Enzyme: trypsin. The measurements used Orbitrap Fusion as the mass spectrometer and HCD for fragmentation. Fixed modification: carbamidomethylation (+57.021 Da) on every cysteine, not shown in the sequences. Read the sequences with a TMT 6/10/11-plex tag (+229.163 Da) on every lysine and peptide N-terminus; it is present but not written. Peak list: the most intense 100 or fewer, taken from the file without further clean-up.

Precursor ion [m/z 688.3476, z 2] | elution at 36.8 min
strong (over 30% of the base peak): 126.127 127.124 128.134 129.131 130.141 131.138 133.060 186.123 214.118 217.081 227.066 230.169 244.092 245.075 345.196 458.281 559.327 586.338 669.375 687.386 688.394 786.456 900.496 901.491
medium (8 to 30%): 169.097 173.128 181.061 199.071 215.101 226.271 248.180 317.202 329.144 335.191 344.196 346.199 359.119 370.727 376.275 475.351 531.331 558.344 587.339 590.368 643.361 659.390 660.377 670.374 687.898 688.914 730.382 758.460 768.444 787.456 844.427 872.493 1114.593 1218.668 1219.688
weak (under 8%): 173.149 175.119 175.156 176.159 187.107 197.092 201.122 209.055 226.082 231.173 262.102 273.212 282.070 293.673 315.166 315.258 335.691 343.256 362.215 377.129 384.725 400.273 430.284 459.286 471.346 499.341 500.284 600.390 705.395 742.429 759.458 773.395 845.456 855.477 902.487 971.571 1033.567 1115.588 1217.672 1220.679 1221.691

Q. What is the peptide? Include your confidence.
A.
- N[Deamidated]LQTVNVDEN, 0.99

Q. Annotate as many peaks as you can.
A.
- 345.196: b1
- 230.169: intact tag
- 900.496: b6
- 133.060: y1
- 586.338: b3
- 130.141: reporter
- 127.124: reporter
- 128.134: reporter
- 131.138: reporter
- 126.127: reporter
- 786.456: b5
- 669.375: b4-H2O
- 129.131: reporter
- 458.281: b2
- 901.491: b6 isotope
- 245.075: y2-NH3
- 186.123: VN-CO internal
- 244.092: y2-H2O
- 214.118: VN internal
- 758.460: a5
- 787.456: b5 isotope
- 329.144: NVD internal
- 558.344: a3
- 587.339: b3 isotope
- 215.101: VD internal
- 670.374: b4-H2O isotope
- 1114.593: b8
- 768.444: b5-H2O
- 317.202: a1
- 359.119: y3-H2O
- 346.199: b1 isotope
- 173.128: TV-CO internal
- 201.122: TV internal
- 459.286: b2 isotope
- 759.458: a5 isotope
- 430.284: a2
- 902.487: b6 2nd isotope
- 1115.588: b8 isotope
- 377.129: y3
- 315.166: TVN internal
- 262.102: y2
- 231.173: intact tag isotope
- 187.107: VD-CO internal

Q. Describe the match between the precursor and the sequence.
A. The theoretical m/z is 688.3488, which gives an error of -1.7 ppm.

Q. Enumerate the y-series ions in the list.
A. y1, y2 and y3.